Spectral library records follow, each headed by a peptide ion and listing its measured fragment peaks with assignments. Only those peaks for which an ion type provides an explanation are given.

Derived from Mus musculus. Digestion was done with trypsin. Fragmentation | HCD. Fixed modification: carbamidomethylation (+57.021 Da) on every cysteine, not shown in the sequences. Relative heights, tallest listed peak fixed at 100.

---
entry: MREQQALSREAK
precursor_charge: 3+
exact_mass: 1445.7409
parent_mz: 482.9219
mz_values: [101.072, 102.056, 104.053, 112.087, 129.103, 130.087, 147.113, 200.140, 201.124, 218.150, 271.123, 273.129, 288.149, 328.644, 329.182, 337.158, 352.209, 364.162, 389.197, 414.210, 417.192, 477.242, 477.578, 486.267, 517.256, 542.270, 545.251, 550.786, 572.317, 573.296, 590.327, 606.794, 615.307, 645.315, 649.843, 650.821, 656.284, 673.309, 685.401, 686.385, 703.410, 716.348, 727.320, 744.347, 756.441, 774.449]
intensity_values: [41, 13, 37, 10, 92, 65, 63, 8, 10, 44, 32, 35, 22, 15, 10, 21, 8, 20, 12, 10, 26, 9, 9, 11, 21, 10, 86, 29, 20, 23, 100, 13, 32, 19, 9, 13, 8, 59, 14, 15, 93, 28, 12, 35, 8, 46]
annotation: ["imm Q", "imm E", "imm M", "imm R-NH3", "y1-H2O", "y1-NH3", "y1", "y2-H2O", "y2-NH3", "y2", "b2-NH3", "b4 2+", "b2", "b5-NH3 2+", "y3-H2O", "b5 2+", "y6 2+", "b6-NH3 2+", "a3", "internal REQ", "b3", "parent-NH3 3+", "parent-NH3 3+ iso1", "y4-NH3", "a4", "b9-NH3 2+", "b4", "b9 2+", "y5-H2O", "y5-NH3", "y5", "b10-NH3 2+", "b10 2+", "a5", "y11-NH3 2+", "b11 2+", "b5-NH3", "b5", "y6-H2O", "y6-NH3", "y6", "a6", "b6-NH3", "b6", "y7-H2O", "y7"]
Certainty: near certain, 99%

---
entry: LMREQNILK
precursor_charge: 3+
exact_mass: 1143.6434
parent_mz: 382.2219
mz_values: [101.071, 102.055, 104.053, 112.087, 129.102, 130.086, 147.113, 217.137, 242.186, 260.197, 373.281, 386.692, 401.233, 414.209, 417.191, 450.767, 502.281, 507.774, 508.276, 516.287, 528.253, 530.276, 545.250, 630.338, 658.334, 744.381, 755.350, 772.377, 857.466, 868.434, 885.461]
intensity_values: [5, 3, 13, 4, 85, 74, 100, 16, 10, 64, 4, 3, 4, 5, 6, 6, 2, 7, 7, 17, 19, 4, 13, 3, 5, 46, 10, 43, 18, 4, 13]
annotation: ["imm Q", "imm E", "imm M", "imm R-NH3", "y1-H2O", "y1-NH3", "y1", "a2", "y2-H2O", "y2", "y3", "b6 2+", "b3", "internal REQ", "internal MRE", "y7 2+", "a4", "y8-NH3 2+", "y8-NH3 2+ iso1", "y8 2+", "internal REQN", "b4", "internal MREQ", "a5", "b5", "a6", "b6-NH3", "b6", "a7", "b7-NH3", "b7"]
Certainty: near certain, 99%

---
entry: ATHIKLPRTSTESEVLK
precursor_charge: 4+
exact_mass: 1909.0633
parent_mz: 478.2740
mz_values: [102.055, 110.072, 129.102, 130.086, 145.097, 147.113, 171.076, 173.092, 185.165, 189.087, 199.072, 201.124, 211.119, 213.160, 217.082, 221.104, 223.155, 229.118, 239.114, 242.186, 251.150, 254.161, 260.197, 292.140, 310.151, 316.150, 323.704, 352.198, 359.265, 379.244, 395.240, 423.235, 470.297, 488.308, 543.288, 551.332, 575.339, 594.846, 603.853, 614.829, 623.836, 646.404, 664.415, 668.372, 672.327, 702.881, 703.386, 776.410]
intensity_values: [69, 79, 100, 69, 17, 100, 7, 11, 16, 16, 7, 10, 4, 7, 35, 7, 37, 11, 30, 18, 32, 5, 69, 25, 84, 25, 4, 12, 31, 5, 11, 27, 9, 14, 5, 7, 32, 9, 5, 6, 14, 6, 6, 8, 6, 5, 6, 5]
annotation: ["imm E", "imm H", "y1-H2O", "y1-NH3", "a2", "y1", "internal TS-H2O", "b2", "internal VL-CO", "internal TS", "internal ES-H2O", "internal EV-CO", "internal TH-CO", "internal VL", "internal ES", "internal TH-H2O", "internal HI-CO", "internal EV", "internal TH", "y2-H2O", "internal HI", "internal PR", "y2", "b3-H2O", "b3", "internal SEV", "b6-H2O 2+", "internal THI", "y3", "internal HIK", "a4", "b4", "y4-H2O", "y4", "internal PRTST", "b5", "y5", "b11-H2O 2+", "b11 2+", "y11-H2O 2+", "y11 2+", "b6-H2O", "b6", "b12 2+", "internal PRTSTE", "b13-H2O 2+", "b13-H2O 2+ iso1", "b14 2+"]
Certainty: near certain, 99%

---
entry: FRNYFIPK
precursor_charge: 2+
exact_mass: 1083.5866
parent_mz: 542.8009
mz_values: [101.108, 112.087, 120.081, 129.102, 130.086, 136.076, 147.113, 226.155, 227.139, 244.166, 250.119, 278.114, 287.150, 304.177, 357.249, 390.224, 401.192, 418.219, 425.182, 553.288, 564.254, 581.283, 700.356, 711.324, 728.351, 813.440, 841.435]
intensity_values: [7, 2, 52, 76, 32, 22, 55, 29, 5, 98, 3, 3, 16, 9, 2, 2, 8, 10, 2, 13, 5, 31, 60, 4, 82, 100, 33]
annotation: ["imm K", "imm R-NH3", "imm F", "y1-H2O", "y1-NH3", "imm Y", "y1", "y2-H2O", "y2-NH3", "y2", "internal NY-CO", "internal NY", "b2-NH3", "b2", "y3", "a3", "b3-NH3", "b3", "internal NYF", "a4", "b4-NH3", "b4", "a5", "b5-NH3", "b5", "a6", "b6"]
Certainty: near certain, 99%

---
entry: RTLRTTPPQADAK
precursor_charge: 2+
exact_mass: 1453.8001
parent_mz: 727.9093
mz_values: [112.087, 129.102, 130.087, 147.113, 200.140, 201.123, 218.150, 241.129, 297.156, 323.172, 333.178, 356.708, 371.241, 394.210, 404.214, 405.237, 412.183, 462.274, 509.235, 517.792, 526.306, 553.313, 561.825, 610.331, 610.826, 611.323, 619.336, 619.838, 629.328, 654.857, 708.364, 711.430, 712.411, 718.903, 719.400, 827.426, 1034.571, 1220.637, 1221.642, 1280.683]
intensity_values: [5, 25, 13, 18, 4, 2, 28, 1, 2, 6, 6, 4, 1, 4, 8, 2, 2, 2, 15, 5, 7, 3, 2, 5, 13, 14, 71, 100, 5, 2, 2, 2, 16, 11, 22, 2, 2, 4, 6, 1]
annotation: ["imm R-NH3", "y1-H2O", "y1-NH3", "y1", "y2-H2O", "y2-NH3", "y2", "b2-NH3", "internal PQA", "internal PPQ", "y3", "b6-NH3 2+", "b3", "internal PPQA", "y4", "b7-NH3 2+", "internal PQAD", "b8 2+", "internal PPQAD", "b9-NH3 2+", "b9 2+", "b10-NH3 2+", "b10 2+", "b11-H2O 2+", "b11-NH3 2+", "y6-H2O", "b11 2+", "b11 2+ iso1", "y6", "b12 2+", "y7-H2O", "b6-H2O", "b6-NH3", "parent-H2O 2+", "parent-NH3 2+", "y8", "b9-NH3", "b11-NH3", "b11-NH3 iso1", "y12-H2O"]
Certainty: near certain, 99%

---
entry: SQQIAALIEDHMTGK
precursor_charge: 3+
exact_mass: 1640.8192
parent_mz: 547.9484
mz_values: [101.071, 102.055, 110.072, 129.103, 130.087, 147.113, 186.124, 198.087, 199.072, 204.135, 216.098, 256.166, 305.182, 313.187, 327.130, 344.157, 364.125, 382.137, 384.134, 384.224, 436.223, 465.721, 495.219, 513.176, 557.782, 573.281, 688.311, 799.343, 817.352, 930.434, 1043.522, 1114.549, 1185.589]
intensity_values: [38, 11, 73, 87, 39, 55, 12, 5, 26, 23, 100, 52, 22, 9, 16, 21, 11, 22, 9, 11, 23, 9, 12, 13, 5, 42, 23, 16, 50, 49, 16, 8, 11]
annotation: ["imm Q", "imm E", "imm H", "y1-H2O", "y1-NH3", "y1", "y2-H2O", "b2-H2O", "b2-NH3", "y2", "b2", "internal IAA", "y3", "internal QIA", "b3-NH3", "b3", "internal EDH-H2O", "internal EDH", "internal DHM", "internal QIAA", "y4", "y8 2+", "internal IEDH", "internal EDHM", "y10 2+", "y5", "y6", "y7-H2O", "y7", "y8", "y9", "y10", "y11"]
Certainty: near certain, 99%